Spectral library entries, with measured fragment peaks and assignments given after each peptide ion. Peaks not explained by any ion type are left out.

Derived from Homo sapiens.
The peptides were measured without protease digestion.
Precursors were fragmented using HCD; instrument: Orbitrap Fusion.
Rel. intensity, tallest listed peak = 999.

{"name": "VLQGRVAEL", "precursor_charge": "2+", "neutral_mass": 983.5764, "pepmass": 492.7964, "mass_to_charge": [772.4315, 86.0963, 185.1650, 644.3736, 213.1600, 386.7199, 853.4894, 885.5152, 427.2489, 132.1019, 724.4471, 755.4077, 101.0708, 243.1342, 754.4205, 84.0443, 377.7146, 341.2188, 443.2622, 554.3423, 653.4103, 261.1449, 242.1503, 112.0868, 483.7907, 342.1886, 201.0871, 102.0549], "rel": [999, 614, 479, 425, 246, 155, 152, 148, 144, 141, 138, 130, 119, 106, 103, 88, 74, 64, 61, 48, 39, 37, 33, 30, 30, 30, 29, 28], "annotation": ["y7", "L/I immonium", "a2", "y6", "b2", "y7++", "b8", "y8", "b8++", "y1", "b7", "y7-NH3", "Q immonium", "y2-H2O", "y7-H2O", "E-H2O immonium", "y7-H2O++", "b3", "y8++", "b5", "b6", "y2", "internal LQ", "R-NH3 immonium", "prec-H2O++", "internal QGR", "internal AE", "E immonium"]}
Certainty: very high, 99%

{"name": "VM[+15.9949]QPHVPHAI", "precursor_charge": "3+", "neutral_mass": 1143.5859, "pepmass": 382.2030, "mass_to_charge": [110.0711, 86.0962, 523.2659, 84.0442, 437.2506, 132.1017, 101.0708, 360.8695, 471.7342, 609.2806, 441.2365, 340.1974, 203.1389, 334.1876, 305.1443, 183.1129, 385.7189, 770.4299], "rel": [999, 560, 313, 230, 178, 167, 136, 132, 111, 90, 85, 81, 79, 72, 66, 66, 61, 54], "annotation": ["H immonium", "L/I immonium", "y9++", "Q-NH3 immonium", "y4", "y1", "Q immonium", "prec-CH4SO+++", "b8++", "b5", "y8-NH3++", "y3", "y2", "internal PHV", "b5++", "b2-CH4SO", "y7++", "y7"]}
Certainty: very high, 99%